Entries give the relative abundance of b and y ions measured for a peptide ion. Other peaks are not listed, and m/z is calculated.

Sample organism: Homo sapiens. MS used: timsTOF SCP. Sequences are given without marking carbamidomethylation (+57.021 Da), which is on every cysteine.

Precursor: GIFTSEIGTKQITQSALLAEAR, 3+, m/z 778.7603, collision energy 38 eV
[246.156] 37.0 = y2
[318.181] 75.6 = b3
[375.199] 63.0 = y3
[419.229] 100.0 = b4
[446.236] 83.2 = y4
[530.293] 72.3 = y10²⁺
[559.320] 59.7 = y5
[581.809] 22.7 = b11²⁺
[586.835] 75.6 = y11²⁺
[635.304] 36.1 = b6
[672.404] 76.5 = y6
[688.875] 18.5 = b13²⁺
[743.441] 47.1 = y7
[748.388] 41.2 = b7
[765.436] 60.5 = y14²⁺
[793.947] 69.7 = y15²⁺
[796.420] 51.3 = b15²⁺
[830.473] 52.9 = y8
[850.489] 69.7 = y16²⁺
[888.481] 45.4 = b17²⁺
[958.526] 47.9 = y18²⁺
[958.532] 21.0 = y9
[1009.050] 78.2 = y19²⁺
[1059.579] 16.0 = y10
[1082.584] 57.1 = y20²⁺
[1162.610] 18.5 = b11
[1172.663] 25.2 = y11

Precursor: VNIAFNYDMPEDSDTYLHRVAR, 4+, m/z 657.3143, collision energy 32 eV
[214.119] 19.2 = b2
[327.203] 8.0 = b3
[345.224] 13.5 = y3
[398.240] 15.9 = b4
[457.770] 21.0 = y7²⁺
[508.293] 18.1 = y8²⁺
[545.308] 8.6 = b5
[565.807] 19.0 = y9²⁺
[609.323] 6.8 = y10²⁺
[638.385] 10.4 = y5
[659.351] 11.2 = b6
[666.836] 26.1 = y11²⁺
[731.358] 14.8 = y12²⁺
[751.469] 2.0 = y6
[779.884] 100.0 = y13²⁺
[822.414] 8.0 = b7
[845.404] 8.2 = y14²⁺
[902.918] 16.8 = y15²⁺
[914.532] 4.8 = y7
[937.441] 9.5 = b8
[1015.580] 6.4 = y8

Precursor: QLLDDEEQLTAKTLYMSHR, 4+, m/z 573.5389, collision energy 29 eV
[312.178] 55.9 = y2
[355.234] 52.9 = b3
[399.210] 94.1 = y3
[403.703] 59.8 = y6²⁺
[518.274] 45.1 = y8²⁺
[530.250] 54.9 = y4
[585.288] 65.7 = b5
[604.316] 100.0 = y10²⁺
[660.858] 89.2 = y11²⁺
[693.314] 71.6 = y5
[714.330] 33.3 = b6
[724.888] 73.5 = y12²⁺
[743.375] 41.2 = b13²⁺
[789.409] 60.8 = y13²⁺
[806.398] 44.1 = y6
[843.373] 59.8 = b7
[853.930] 54.9 = y14²⁺
[907.445] 36.3 = y7
[911.444] 44.1 = y15²⁺
[968.957] 48.0 = y16²⁺